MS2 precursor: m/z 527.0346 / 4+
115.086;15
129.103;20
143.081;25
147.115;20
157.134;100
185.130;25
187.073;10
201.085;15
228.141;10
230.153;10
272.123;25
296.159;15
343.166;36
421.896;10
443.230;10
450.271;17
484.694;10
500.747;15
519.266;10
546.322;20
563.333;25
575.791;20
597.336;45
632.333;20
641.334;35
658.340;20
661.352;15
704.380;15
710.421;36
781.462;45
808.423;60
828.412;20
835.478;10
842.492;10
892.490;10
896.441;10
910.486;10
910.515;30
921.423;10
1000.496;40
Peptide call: ALATKEEVLNDIFDAAKEK
Estimated confidence: high
Formula: C93H153N23O32
Monoisotopic mass: 2104.1052 Da
Precursor error: +1.9 ppm
Matched intensity: 39%
Bond coverage: 7 of 18
Measured neutral mass: 2104.109 Da
Residues the ladder does not order: A1-L2, A3-V8, N10-I12, A15-E18
Interpreted peaks: 129.10 y1-H2O | 147.12 y1 | 157.13 a2 | 185.13 b2 | 421.90 y11 3+ | 546.32 y5 | 575.79 y10 2+ | 597.34 b6-NH3 | 632.33 y11 2+ | 661.35 y6 | 808.42 y7
Another precursor seems to contribute: AAEAIFGFVK (2+), giving 143.08 b2 | 272.12 b3 | 450.27 y4 | 710.42 y6 | 781.46 y7

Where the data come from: The sample: organism: Schwanniomyces etchellsii; strain: CECT 11406; material: yeast cells. Digestion of the proteins employed trypsin. The data come from TripleTOF 6600+.